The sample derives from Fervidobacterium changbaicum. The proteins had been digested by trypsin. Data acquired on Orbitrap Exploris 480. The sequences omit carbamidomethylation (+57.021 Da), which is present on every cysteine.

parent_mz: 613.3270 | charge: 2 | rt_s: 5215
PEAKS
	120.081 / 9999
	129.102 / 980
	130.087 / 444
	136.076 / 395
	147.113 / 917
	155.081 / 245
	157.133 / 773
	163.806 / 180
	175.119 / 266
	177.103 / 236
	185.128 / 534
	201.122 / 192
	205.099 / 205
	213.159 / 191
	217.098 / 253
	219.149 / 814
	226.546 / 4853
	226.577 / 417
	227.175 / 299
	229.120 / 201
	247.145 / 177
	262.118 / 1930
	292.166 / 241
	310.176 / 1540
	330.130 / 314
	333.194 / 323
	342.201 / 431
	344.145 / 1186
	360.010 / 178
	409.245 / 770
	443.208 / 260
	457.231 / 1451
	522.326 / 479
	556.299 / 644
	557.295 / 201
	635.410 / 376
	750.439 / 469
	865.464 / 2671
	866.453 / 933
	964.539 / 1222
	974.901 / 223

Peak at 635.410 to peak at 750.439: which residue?
The peaks are 115.029 apart, matching aspartate (D) with residue mass 115.027.

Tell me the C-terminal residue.
K, lysine.

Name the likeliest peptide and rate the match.
- GGFVDDLLVYK (prob. 0.99)

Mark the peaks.
120.081  immonium F
129.102  y1-H2O
130.087  y1-NH3
136.076  immonium Y
147.113  y1
201.122  int. DL-CO
213.159  int. LV
219.149  int. FV-CO
227.175  int. LL
229.120  int. DL
247.145  int. FV
262.118  b3
292.166  y2-H2O
310.176  y2
330.130  int. VDD
342.201  int. DLL
344.145  int. DDL
409.245  y3
457.231  int. DDLL
522.326  y4
556.299  y9++
635.410  y5
750.439  y6
865.464  y7
964.539  y8